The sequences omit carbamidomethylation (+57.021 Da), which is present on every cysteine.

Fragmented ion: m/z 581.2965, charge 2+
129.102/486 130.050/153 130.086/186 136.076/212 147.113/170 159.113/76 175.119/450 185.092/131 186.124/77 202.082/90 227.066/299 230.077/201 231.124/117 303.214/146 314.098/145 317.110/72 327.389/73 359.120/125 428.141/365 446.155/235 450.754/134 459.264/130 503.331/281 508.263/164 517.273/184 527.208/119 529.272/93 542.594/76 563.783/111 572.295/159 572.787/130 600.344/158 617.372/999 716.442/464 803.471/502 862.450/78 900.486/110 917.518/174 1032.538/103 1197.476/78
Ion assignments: 175.119: y1 +R | 303.214: y2 +K | 503.331: y4 +SL | 617.372: y5 +N | 716.442: y6 +V | 803.471: y7 +S | 917.518: y8 +N | 459.264: y8²⁺ | 1032.538: y9 +D | 130.050: b1 +[+42.0106]-S | 359.120: b3 +DN | 446.155: b4 +S | 600.344: y5-NH3 | 900.486: y8-NH3 | 450.754: y8-NH3²⁺ | 508.263: y9-NH3²⁺ | 227.066: b2-H2O | 428.141: b4-H2O | 527.208: b5-H2O | 572.295: precursor-H2O²⁺ | 572.787: precursor-NH3²⁺ | 202.082: internal-NS | 230.077: internal-DN | 317.110: internal-DNS
Best candidate: [+42.0106]-SDNSVNSLKR
Conf.: very high, 99%
Mods: acetylation on the N-terminus; Mass error: -0.1 ppm; Matched intensity: 72%; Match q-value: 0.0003

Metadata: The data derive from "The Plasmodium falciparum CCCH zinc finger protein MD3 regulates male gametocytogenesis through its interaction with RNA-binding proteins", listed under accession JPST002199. The protease here was trypsin. Precursor fragmentation: HCD.